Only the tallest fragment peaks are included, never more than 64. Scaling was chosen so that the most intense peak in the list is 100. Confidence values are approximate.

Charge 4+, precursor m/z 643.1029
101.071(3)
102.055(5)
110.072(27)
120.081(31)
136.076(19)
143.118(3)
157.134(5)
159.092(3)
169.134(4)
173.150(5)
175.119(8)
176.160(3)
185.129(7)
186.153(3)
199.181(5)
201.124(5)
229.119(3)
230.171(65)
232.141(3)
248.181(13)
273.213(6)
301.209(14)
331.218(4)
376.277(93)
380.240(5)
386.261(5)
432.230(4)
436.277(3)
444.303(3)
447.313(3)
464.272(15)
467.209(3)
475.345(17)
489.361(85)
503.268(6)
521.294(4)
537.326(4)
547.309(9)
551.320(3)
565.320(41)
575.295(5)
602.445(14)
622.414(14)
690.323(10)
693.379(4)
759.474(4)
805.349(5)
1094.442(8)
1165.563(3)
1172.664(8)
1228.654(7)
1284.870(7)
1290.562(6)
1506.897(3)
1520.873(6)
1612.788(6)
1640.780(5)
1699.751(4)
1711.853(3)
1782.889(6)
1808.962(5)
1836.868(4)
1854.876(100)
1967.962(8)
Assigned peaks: 120.08 imm F | 136.08 imm Y | 201.12 internal DL-28 | 229.12 internal DL | 230.17 whole tag | 273.21 a1 | 301.21 b1 | 376.28 y1 | 436.28 a2 | 464.27 b2 | 489.36 y2 | 537.33 a3 | 547.31 b3-18 | 565.32 b3 | 602.45 y3 | 1165.56 b9 | 1612.79 a13 | 1640.78 b13 | 1808.96 y14 | 1836.87 b15-18 | 1854.88 b15 | 1967.96 b16
First choice: [TMT6plex]-AYTPVSSDDDRGFVDLIIK[TMT6plex]
Conf.: 99%
Monoisotopic mass: 2568.3841 Da
Precursor error: -0.6 ppm
Matched intensity: 68%
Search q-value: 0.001
Protein: NADH-cytochrome b5 reductase 2 (CYB5R2, Q6BCY4)
Residues: 68-86
Organism: Homo sapiens
Measured neutral mass: 2568.382 Da
Residues the ladder does not order: P4-V5, S6-D9, D10-F13, V14-D15

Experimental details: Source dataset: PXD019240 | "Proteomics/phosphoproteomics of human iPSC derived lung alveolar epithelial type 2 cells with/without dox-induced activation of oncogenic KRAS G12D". The specimen is from Homo sapiens. Conditions of this sample: strain: iPSC line with NKX2-1 GFP and SFTPC tdTomato reporters; material: iPSC-derived alveolar epithelial type 2 cells; genotype: doxycycline-inducible KRAS G12D in AAVS1; extract: whole proteome; tmt mix: doxycycline vs vehicle. The peptides result from digestion with trypsin. The spectra were recorded on Q Exactive HF-X. Fragment peaks have been charge-reduced to 1+ wherever their charge could be determined.